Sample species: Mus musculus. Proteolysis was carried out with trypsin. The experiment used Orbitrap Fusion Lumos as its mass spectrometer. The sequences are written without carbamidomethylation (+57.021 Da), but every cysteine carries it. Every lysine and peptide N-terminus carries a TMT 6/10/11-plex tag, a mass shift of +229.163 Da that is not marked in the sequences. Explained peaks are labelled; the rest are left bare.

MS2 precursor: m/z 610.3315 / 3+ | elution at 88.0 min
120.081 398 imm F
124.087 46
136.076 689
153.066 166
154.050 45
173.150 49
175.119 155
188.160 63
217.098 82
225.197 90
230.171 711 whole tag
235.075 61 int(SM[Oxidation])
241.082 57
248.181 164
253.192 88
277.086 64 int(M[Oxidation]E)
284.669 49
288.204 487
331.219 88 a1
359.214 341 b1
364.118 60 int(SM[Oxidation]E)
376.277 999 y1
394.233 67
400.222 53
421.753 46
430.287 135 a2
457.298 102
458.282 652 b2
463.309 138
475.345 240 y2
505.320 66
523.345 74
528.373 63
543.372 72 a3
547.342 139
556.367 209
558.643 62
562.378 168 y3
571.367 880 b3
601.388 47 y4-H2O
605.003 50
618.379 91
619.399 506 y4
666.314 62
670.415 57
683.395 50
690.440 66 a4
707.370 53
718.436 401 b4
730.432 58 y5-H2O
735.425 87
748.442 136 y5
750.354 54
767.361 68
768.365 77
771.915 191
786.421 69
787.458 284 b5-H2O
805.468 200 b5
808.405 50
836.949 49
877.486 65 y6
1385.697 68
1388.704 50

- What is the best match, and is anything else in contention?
  EVIFSM[Oxidation]EEGSVK (0.99)